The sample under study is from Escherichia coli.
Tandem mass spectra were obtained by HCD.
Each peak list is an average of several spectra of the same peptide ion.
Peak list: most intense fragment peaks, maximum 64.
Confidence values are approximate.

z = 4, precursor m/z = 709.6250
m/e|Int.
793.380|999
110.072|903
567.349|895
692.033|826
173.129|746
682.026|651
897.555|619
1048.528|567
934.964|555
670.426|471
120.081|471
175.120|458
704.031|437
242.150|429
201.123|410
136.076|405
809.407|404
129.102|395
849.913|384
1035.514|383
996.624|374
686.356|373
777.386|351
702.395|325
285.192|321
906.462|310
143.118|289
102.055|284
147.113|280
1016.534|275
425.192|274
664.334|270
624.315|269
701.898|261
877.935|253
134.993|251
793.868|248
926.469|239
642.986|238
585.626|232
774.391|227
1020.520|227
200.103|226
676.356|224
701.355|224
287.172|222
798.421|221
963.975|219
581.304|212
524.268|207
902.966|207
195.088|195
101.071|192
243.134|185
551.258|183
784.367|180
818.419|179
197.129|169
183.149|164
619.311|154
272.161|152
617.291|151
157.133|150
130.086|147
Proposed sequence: IGAAIGSGIGGLGLIEENHTSLM(ox)NGGPRK, good, 90%
Elemental formula: C120H203N37O40S | Calculated mass: 2834.4709 Da | Share of listed intensity explained: 32% | Cleavages seen: 8 of 28
Explained peaks: y1 147.113, y12^2 664.334, y14^2 793.380, y15^2 849.913, y16^2 906.462, y17^2 934.964, y20^2 1048.528, b3 242.150, y1-18 129.102, y1-17 130.086, y14-18^2 784.367, y17-64^2 902.966, y17-17^2 926.469, y20-64^2 1016.534, a2 143.118, int. GAA 200.103, imm. E 102.055, imm. H 110.072